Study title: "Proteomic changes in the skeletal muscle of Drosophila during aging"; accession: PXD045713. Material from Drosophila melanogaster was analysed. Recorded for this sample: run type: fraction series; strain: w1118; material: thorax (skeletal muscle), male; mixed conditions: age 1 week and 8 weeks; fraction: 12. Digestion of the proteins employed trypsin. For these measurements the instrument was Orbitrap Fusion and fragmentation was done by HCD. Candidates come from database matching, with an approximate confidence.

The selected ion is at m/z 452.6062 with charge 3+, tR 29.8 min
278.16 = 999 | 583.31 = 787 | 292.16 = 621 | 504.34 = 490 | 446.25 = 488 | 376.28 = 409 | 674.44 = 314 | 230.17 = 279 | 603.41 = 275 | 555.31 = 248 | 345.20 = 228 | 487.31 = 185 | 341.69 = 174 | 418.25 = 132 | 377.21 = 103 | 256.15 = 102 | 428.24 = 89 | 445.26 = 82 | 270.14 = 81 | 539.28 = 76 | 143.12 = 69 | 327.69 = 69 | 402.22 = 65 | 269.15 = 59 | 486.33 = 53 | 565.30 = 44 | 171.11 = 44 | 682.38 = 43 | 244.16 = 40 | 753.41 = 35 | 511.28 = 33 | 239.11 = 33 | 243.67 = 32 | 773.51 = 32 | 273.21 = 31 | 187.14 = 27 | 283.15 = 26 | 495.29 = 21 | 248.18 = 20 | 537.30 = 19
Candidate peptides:
- (tmt)-DTHVAVQK(tmt): 99%
Modifications: a TMT 6/10/11-plex tag on the N-terminus and a TMT 6/10/11-plex tag on K8
Calculated monoisotopic mass: 1354.7974 Da
Precursor mass error: -0.5 ppm
Cleavages seen: 7 of 7
Source protein: Titin (sls, Q9I7U4)
Organism: Drosophila melanogaster
Observed mass: 1354.797 Da
Order not fixed by the main ion series: none
Fragment annotation:
  376.28 y1
  504.34 y2
  603.41 y3
  674.44 y4
  773.51 y5
  345.20 b1
  446.25 b2
  583.31 b3
  292.16 b3++
  682.38 b4
  341.69 b4++
  753.41 b5
  377.21 b5++
  486.33 y2-H2O
  487.31 y2-NH3
  244.16 y2-NH3++
  428.24 b2-H2O
  565.30 b3-H2O
  283.15 b3-H2O++
  418.25 a2
  555.31 a3
  143.12 VA-CO internal
  171.11 VA internal
  239.11 TH internal
  230.17 intact tag